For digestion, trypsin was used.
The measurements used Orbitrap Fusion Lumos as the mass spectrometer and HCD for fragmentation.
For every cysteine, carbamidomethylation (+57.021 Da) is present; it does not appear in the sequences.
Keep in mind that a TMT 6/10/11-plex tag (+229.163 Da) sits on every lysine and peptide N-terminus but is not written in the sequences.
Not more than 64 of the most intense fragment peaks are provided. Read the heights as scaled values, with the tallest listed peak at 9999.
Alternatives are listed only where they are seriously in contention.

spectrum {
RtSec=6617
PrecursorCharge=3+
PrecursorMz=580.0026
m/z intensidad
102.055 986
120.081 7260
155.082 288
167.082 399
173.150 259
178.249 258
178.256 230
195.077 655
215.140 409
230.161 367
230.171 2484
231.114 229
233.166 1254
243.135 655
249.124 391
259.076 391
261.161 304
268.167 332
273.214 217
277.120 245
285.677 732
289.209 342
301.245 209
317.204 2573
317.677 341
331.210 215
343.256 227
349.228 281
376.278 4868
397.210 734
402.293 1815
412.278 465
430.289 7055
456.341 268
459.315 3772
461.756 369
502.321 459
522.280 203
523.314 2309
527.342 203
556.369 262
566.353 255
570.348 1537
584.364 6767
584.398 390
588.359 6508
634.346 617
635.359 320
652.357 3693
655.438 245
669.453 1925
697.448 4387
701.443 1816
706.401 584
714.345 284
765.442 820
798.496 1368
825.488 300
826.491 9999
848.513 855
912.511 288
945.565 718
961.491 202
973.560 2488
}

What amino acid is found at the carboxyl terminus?
Lysine (K).

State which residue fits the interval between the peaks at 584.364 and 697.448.
gap=113.084; residue=leucine or isoleucine (L/I); residue mass=113.084

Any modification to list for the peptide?
Yes, modified as follows: oxidation on M10.

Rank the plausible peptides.
SIPGLEFIEM[Oxidation]K - very high

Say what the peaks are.
826.491 (b6) | 120.081 (F immonium) | 430.289 (b2) | 584.364 (b4) | 588.359 (y3-64) | 376.278 (y1) | 697.448 (b5) | 459.315 (y2-64) | 652.357 (y3) | 317.204 (b1) | 973.560 (b7) | 230.171 (cleaved tag) | 523.314 (y2) | 669.453 (a5) | 701.443 (y4-64) | 402.293 (a2) | 798.496 (a6) | 233.166 (internal FI-28) | 102.055 (E immonium) | 848.513 (y5-64) | 765.442 (y4) | 397.210 (internal PGLE) | 945.565 (a7) | 243.135 (internal LE) | 634.346 (y3-18) | 412.278 (b2-18) | 215.140 (internal LE-28) | 249.124 (internal EF-28) | 289.209 (a1) | 317.677 (y3-18^2) | 268.167 (internal IPG) | 261.161 (internal FI) | 155.082 (internal PG) | 912.511 (y5) | 556.369 (a4) | 566.353 (b4-18) | 277.120 (internal EF) | 527.342 (b3)